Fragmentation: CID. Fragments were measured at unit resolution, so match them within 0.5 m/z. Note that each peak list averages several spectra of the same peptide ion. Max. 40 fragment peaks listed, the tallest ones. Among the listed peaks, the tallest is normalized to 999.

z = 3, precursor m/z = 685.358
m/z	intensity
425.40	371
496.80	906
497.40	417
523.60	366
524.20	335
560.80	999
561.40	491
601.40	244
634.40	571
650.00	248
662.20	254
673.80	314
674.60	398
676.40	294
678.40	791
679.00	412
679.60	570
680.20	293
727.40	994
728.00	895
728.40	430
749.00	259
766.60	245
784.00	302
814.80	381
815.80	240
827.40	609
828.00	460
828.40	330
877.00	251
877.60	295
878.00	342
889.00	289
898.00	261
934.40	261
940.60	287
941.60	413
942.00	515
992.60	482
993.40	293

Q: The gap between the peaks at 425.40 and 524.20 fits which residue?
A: Observed 98.80, residue mass 99.07, matched to valine (V).

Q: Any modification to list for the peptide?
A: Negative.

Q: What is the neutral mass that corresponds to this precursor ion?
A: The expression (m/z − 1.00728) × 3 evaluates to 2053.052 Da.

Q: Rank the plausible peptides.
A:
- ATEVSLWFKPEELVSYR | 0.99

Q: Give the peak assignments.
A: 560.80 is y9^2, 727.40 is y11^2, 496.80 is y8^2, 827.40 is y13^2, 634.40 is y10^2, 992.60 is y8, 941.60 is y15^2, 425.40 is y3, 524.20 is y4, 784.00 is y12^2, 993.40 is y8 isotope, 940.60 is b16^2, 934.40 is b8, 877.00 is y14^2, 766.60 is y6, 601.40 is b6

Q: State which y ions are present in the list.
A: y3, y4, y6, y8, y9, y10, y11, y12, y13, y14 and y15.

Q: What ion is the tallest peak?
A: m/z 560.80 corresponds to y9^2, i.e. the last 9 residues (KPEELVSYR), charge 2+.